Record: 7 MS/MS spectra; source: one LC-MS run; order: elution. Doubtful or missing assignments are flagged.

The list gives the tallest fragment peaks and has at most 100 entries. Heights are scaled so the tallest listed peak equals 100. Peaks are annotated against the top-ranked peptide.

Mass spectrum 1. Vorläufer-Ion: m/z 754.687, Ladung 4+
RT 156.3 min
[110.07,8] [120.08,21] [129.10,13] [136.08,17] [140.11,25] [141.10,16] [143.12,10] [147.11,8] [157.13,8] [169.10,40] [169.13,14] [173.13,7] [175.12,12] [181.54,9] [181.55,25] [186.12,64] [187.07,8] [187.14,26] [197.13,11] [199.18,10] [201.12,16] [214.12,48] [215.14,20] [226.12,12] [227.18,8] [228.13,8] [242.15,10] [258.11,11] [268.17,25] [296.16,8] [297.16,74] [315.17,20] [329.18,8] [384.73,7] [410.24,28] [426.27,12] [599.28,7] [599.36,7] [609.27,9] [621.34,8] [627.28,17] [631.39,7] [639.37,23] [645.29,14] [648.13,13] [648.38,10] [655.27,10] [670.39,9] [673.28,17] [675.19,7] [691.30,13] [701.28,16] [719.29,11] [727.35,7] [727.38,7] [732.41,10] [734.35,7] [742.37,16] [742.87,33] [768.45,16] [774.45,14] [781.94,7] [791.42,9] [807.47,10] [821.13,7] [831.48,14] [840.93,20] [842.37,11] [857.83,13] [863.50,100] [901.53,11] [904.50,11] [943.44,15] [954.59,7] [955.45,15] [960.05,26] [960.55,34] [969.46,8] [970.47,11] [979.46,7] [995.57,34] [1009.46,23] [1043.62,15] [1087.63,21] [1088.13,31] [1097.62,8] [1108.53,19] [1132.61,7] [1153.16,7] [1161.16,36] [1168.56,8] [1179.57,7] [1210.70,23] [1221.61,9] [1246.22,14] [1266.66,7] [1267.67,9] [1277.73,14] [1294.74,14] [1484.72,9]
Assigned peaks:
mz,ion
110.07,imm H
120.08,imm F
129.10,y1-H2O+
147.11,y1+
186.12,a2+
214.12,b2+
268.17,int PAV
297.16,b3-H2O+
315.17,b3+
329.18,int TNL
384.73,y6++
410.24,b4-H2O+
599.36,int PAVFK[+56.0262]
631.39,y5+
670.39,int PAVFK[+56.0262]A
768.45,y6+
774.45,y19+++
807.47,y20+++
863.50,y22+++
960.05,y16++
960.55,y16++ 13C
995.57,y17++
1087.63,y18++
1088.13,y18++ 13C
1161.16,y19++
1210.70,y20++
1246.22,y21++
1294.74,y22++
Sequence: NVTLPAVFK[+56.0262]APIRPDIVNFVHTNLRK
Est. probability: 40%

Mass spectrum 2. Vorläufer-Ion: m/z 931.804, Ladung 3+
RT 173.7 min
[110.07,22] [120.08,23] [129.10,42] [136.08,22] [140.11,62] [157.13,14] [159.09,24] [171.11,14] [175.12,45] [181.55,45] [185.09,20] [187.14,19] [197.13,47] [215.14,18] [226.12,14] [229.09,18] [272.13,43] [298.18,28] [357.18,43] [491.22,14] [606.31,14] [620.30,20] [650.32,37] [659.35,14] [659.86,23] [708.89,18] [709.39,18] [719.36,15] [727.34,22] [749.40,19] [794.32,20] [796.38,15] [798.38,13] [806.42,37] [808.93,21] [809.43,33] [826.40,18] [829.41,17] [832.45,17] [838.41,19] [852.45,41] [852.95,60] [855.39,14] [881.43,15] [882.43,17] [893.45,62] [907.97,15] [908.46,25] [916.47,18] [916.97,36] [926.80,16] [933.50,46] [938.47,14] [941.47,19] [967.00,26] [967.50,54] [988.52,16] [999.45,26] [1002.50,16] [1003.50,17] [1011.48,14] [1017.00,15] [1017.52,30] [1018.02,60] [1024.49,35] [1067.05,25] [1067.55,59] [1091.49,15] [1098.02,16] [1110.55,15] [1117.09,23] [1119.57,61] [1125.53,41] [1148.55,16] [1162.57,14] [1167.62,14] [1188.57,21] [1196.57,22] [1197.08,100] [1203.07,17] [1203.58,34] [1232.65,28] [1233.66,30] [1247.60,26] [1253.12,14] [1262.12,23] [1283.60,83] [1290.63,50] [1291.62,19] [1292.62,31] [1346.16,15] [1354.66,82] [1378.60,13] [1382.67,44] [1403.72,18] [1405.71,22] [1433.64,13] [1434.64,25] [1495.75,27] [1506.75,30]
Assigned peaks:
mz,ion
120.08,imm F
159.09,imm W
175.12,y1+
272.13,b2+
620.30,y5+
719.36,y6+
794.32,b6+
829.41,b14-NH3++
832.45,y7+
916.47,y8-NH3+
933.50,y8+
1091.49,b9+
1119.57,y9+
1232.65,y10+
1233.66,y10+ 13C
1253.12,y21-NH3++
1433.64,b12+
Sequence: RN[+0.9840]QSFC[+57.0215]PTVNLDKLWTLVSEQTR
Est. probability: 95%
Mods: deamidation on N2 and carbamidomethylation on C6 | Calculated mass: 2792.3916 Da | Order not shown by the fragments: R1-N2, Q3-C6, P7-V9, N10-D12, S19-T22

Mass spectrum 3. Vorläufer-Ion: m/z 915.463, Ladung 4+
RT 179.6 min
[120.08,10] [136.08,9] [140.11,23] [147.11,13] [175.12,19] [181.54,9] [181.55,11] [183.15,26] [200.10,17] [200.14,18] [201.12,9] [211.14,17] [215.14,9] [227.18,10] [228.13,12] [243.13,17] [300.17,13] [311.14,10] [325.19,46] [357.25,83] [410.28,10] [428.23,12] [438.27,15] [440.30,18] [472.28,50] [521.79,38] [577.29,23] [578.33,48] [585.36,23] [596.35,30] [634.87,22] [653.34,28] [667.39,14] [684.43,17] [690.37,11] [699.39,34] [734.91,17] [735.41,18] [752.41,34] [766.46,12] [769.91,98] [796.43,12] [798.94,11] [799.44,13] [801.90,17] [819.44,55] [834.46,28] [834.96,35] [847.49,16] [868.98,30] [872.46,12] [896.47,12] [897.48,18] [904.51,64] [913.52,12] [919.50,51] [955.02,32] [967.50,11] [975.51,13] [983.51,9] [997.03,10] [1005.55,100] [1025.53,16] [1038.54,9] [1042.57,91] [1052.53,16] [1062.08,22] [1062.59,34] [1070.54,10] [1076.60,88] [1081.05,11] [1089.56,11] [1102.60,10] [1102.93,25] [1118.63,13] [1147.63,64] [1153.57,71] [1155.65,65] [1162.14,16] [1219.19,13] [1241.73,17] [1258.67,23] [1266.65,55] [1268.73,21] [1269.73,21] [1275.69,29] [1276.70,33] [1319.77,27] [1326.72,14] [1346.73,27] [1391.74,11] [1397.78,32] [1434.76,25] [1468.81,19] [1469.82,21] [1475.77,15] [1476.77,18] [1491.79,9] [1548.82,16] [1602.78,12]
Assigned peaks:
mz,ion
120.08,imm F
136.08,imm Y
175.12,y1+
300.17,b2+
428.23,b3+
596.35,y5+
667.39,y6+
796.43,y7+
897.48,y8+
1025.53,y18++
1081.05,y19-NH3++
1089.56,y19++
1319.77,y12+
Sequence: IWQYVYSK[+56.0262]DQ[+0.9840]LQTFSEEHPVLLTEAPLNPR
Est. probability: 30%
Other candidates: IWQYVYSK[+56.0262]DQLQTFSEEHPVLLTEAPLNPR selected as M+1, 10%

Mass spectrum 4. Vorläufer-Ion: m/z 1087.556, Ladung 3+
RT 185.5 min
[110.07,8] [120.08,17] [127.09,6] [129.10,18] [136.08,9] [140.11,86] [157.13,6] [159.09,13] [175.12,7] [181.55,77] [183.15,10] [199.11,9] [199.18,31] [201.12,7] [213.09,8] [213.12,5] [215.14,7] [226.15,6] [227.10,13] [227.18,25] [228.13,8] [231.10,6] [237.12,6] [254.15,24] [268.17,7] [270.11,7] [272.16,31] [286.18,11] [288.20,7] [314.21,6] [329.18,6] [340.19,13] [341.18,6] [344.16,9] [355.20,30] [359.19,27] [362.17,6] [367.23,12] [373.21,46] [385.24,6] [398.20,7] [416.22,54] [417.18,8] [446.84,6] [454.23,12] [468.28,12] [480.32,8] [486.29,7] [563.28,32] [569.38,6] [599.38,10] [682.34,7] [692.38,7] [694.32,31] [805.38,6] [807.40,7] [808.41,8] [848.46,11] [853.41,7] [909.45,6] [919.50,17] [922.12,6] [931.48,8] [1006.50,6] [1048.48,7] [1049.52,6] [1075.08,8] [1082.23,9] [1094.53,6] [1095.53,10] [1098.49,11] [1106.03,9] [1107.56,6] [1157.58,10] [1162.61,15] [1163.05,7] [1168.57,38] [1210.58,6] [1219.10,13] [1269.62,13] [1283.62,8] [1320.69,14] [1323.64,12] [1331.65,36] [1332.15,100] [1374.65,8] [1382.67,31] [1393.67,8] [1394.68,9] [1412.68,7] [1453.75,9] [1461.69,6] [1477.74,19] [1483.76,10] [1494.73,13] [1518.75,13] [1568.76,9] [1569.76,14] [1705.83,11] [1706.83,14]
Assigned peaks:
mz,ion
110.07,imm H
120.08,imm F
129.10,y1-H2O+
136.08,imm Y
199.18,a2+
227.18,b2+
270.11,int GPD
314.21,b3+
340.19,int PEL
341.18,y3-H2O+
344.16,int TPY-H2O
355.20,int SK[+56.0262]T-H2O
359.19,y3+
362.17,int TPY
367.23,int LSK[+56.0262]-H2O
373.21,int SK[+56.0262]T
385.24,int LSK[+56.0262]
398.20,y4-H2O+
416.22,y4+
417.18,int FGPD
454.23,int PELN
480.32,b4-H2O+
486.29,int LSK[+56.0262]T
563.28,y5+
599.38,b5+
682.34,int PELNLD
694.32,y6+
807.40,y7+
853.41,y14++
1048.48,y17++
1168.57,y10+
1269.62,y11+
1331.65,y22++
1332.15,y22++ 13C
1453.75,y12+
1568.76,y13+
1569.76,y13+ 13C
1705.83,y14+
1706.83,y14+ 13C
Sequence: LLSK[+56.0262]TPELNLDQFHDK[+56.0262]TPYTIMFGPDK
Est. probability: 90%
Mods: propionylation on K4 and propionylation on K16 | Calculated mass: 3259.6475 Da | Order not shown by the fragments: K4-T5, P6-L10, D11-F13, P18-T20, P25-K27

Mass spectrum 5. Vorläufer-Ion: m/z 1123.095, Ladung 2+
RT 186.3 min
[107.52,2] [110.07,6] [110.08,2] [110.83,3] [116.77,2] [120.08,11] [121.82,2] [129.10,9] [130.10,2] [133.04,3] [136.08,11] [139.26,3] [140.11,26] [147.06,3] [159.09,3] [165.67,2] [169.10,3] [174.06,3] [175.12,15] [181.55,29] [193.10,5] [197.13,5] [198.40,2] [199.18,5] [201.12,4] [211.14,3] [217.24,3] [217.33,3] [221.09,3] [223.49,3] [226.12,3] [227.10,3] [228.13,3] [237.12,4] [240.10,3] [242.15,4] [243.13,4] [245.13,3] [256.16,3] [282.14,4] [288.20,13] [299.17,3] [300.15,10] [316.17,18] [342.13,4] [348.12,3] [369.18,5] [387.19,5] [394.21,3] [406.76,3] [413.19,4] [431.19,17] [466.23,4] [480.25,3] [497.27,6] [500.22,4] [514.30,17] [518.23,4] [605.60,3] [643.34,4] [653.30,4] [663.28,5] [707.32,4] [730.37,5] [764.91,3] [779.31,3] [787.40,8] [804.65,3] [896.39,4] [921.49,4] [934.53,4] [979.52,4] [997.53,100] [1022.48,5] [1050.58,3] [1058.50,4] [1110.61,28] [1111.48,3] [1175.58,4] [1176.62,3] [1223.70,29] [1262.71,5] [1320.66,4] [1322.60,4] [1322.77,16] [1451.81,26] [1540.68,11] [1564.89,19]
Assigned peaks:
mz,ion
136.08,imm Y
175.12,y1+
211.14,int LP
227.10,int EP
243.13,int IE
288.20,y2+
300.15,int K[+56.0262]D
316.17,b2+
369.18,int K[+56.0262]DS-H2O
387.19,int K[+56.0262]DS
413.19,b3-H2O+
431.19,b3+
497.27,y4-NH3+
500.22,b4-H2O+
514.30,y4+
518.23,b4+
643.34,y5+
663.28,b5-H2O+
730.37,y6+
787.40,y7+
979.52,y9-H2O+
997.53,y9+
1022.48,b8+
1110.61,y10+
1223.70,y11+
1322.77,y12+
1451.81,y13+
1564.89,y14+
Sequence: MK[+56.0262]DSYIEVLLPLGSEPELR
Est. probability: 90%
Mods: propionylation on K2 | Calculated mass: 2244.1712 Da | Order not shown by the fragments: M1-K2, P11-L12, P16-E17

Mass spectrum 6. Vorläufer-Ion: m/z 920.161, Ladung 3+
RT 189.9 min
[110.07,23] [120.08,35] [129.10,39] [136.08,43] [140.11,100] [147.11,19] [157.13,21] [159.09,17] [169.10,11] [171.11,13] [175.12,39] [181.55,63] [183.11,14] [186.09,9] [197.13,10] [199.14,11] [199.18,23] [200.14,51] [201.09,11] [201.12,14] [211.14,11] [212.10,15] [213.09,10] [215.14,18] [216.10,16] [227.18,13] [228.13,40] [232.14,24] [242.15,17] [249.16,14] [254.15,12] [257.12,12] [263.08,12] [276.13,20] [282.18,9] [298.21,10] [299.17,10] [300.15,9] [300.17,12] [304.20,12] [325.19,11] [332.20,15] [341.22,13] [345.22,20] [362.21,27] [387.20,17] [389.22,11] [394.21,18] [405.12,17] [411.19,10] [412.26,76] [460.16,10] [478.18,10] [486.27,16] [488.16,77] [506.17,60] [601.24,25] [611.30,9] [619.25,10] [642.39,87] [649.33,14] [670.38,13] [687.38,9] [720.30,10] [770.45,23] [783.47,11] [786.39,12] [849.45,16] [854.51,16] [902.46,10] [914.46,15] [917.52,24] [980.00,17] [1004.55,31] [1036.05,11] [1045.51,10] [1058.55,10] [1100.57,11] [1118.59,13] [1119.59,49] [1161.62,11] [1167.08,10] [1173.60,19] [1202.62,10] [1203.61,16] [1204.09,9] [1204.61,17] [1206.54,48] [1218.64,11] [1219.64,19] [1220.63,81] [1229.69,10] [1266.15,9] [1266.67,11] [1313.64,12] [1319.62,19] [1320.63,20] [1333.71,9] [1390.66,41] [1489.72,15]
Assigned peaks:
mz,ion
110.07,imm H
120.08,imm F
129.10,y1-H2O+
147.11,y1+
200.14,a2+
228.13,b2+
242.15,int ALG
299.17,int QVA
341.22,int LVQ
389.22,int FQL
412.26,b3+
649.33,y5+
687.38,b5+
786.39,y6+
1036.05,y18++
1173.60,y20++
1206.54,y10+
1319.62,y11+
1320.63,y11+ 13C
1390.66,y12+
1489.72,y13+
Sequence: NLK[+56.0262]FQLLVQQVALGTMMHC[+57.0215]QTLK selected as M+1
Est. probability: 40%

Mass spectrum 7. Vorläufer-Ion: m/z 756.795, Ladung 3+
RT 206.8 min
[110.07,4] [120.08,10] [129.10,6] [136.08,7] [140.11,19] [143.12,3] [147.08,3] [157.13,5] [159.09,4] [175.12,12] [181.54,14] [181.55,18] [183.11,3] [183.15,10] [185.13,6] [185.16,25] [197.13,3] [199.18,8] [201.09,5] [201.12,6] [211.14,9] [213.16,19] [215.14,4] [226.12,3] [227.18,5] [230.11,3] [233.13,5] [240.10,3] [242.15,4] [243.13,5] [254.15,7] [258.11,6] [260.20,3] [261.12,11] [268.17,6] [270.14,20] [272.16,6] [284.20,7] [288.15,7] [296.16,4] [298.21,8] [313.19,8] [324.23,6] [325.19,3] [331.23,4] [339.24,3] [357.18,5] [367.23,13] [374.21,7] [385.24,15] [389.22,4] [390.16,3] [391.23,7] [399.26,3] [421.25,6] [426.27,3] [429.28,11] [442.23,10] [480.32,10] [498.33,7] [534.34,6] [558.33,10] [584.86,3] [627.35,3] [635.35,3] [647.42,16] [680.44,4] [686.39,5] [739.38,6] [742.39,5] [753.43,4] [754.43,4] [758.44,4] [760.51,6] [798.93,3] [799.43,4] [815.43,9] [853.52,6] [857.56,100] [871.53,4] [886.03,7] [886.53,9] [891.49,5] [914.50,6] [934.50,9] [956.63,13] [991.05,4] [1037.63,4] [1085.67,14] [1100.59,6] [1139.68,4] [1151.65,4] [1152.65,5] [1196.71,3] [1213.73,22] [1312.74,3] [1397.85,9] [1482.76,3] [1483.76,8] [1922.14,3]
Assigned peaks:
mz,ion
120.08,imm F
136.08,imm Y
175.12,y1+
183.15,int LP-CO
185.16,a2+
197.13,int VP
199.18,int II-CO
211.14,int LP
213.16,b2+
215.14,int TL
227.18,int II
230.11,int QE-CO
233.13,int PY-CO
240.10,int QE-H2O
254.15,int VAT-H2O
258.11,int QE
261.12,int PY
272.16,int VAT
284.20,b3+
298.21,int IK[+56.0262]
313.19,int K[+56.0262]Q
324.23,int PII
357.18,int QEV
367.23,b4-H2O+
374.21,int LPY
385.24,b4+
421.25,y3+
426.27,int IK[+56.0262]Q
429.28,y7++
442.23,int K[+56.0262]QE
480.32,b5-H2O+
498.33,b5+
534.34,y4+
558.33,int PYIK[+56.0262]
647.42,y5+
686.39,int PYIK[+56.0262]Q
758.44,b7+
760.51,y6+
815.43,int PYIK[+56.0262]QE
853.52,b8-H2O+
857.56,y7+
871.53,b8+
886.03,y14++
886.53,y14++ 13C
956.63,y8+
1085.67,y9+
1196.71,y10-NH3+
1213.73,y10+
1312.74,b11+
1397.85,y11+
Sequence: IVATLPYIK[+56.0262]QEVPIIIVFR
Est. probability: 90%
Mods: propionylation on K9 | Calculated mass: 2267.3657 Da | Order not shown by the fragments: I1-V2, P6-Y7, V17-F18

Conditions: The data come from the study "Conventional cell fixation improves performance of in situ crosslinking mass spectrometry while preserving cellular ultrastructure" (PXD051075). Species listed for the study: Escherichia coli and Homo sapiens. Conditions of this sample: strain: A549; material: cells; treatment: 4% formaldehyde fixation; dose: 1 mM labeling reagent; time: 30 min labeling; medium: Ham's F-12K with 10% FBS. Enzymatic digestion was performed using trypsin. Acquisition details: instrument Orbitrap Eclipse, fragmentation HCD.